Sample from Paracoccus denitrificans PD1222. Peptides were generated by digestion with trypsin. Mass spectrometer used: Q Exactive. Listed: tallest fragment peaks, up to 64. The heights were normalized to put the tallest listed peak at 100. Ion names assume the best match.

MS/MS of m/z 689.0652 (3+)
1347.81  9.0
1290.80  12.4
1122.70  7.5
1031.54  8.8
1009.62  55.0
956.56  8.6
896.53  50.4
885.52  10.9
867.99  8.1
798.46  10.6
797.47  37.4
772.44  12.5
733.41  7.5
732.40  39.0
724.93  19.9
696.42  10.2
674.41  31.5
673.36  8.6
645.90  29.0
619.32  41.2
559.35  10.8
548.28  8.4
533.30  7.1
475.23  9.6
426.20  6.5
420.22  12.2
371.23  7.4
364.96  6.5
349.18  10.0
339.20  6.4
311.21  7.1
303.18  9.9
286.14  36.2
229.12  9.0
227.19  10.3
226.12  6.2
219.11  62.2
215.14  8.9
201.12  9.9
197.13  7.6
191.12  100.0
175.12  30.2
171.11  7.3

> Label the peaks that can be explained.
175.12 is y1 +R, 559.35 is y5, 696.42 is y6 +H, 797.47 is y7 +T, 896.53 is y8 +V, 1009.62 is y9 +I, 1122.70 is y10 +L, 1290.80 is y12 +PA, 645.90 is y12(2+), 1347.81 is y13 +G, 674.41 is y13(2+), 724.93 is y14(2+) +T, 219.11 is b2 +AF, 191.12 is a2, 171.11 is int(LG), 197.13 is int(LT-H2O), 201.12 is int(VT), 215.14 is int(LT), 226.12 is int(GPA), 229.12 is int(DL), 286.14 is int(LGD), 339.20 is int(GPAL)

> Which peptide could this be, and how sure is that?
AFLGDLTGPALIVTHGITLR
Conf.: very high
Apparently also in the isolation window: TTTEVASDMVADILAQASSR (3+), giving 349.18 is y3, 420.22 is y4, 548.28 is y5, 619.32 is y6, 732.40 is y7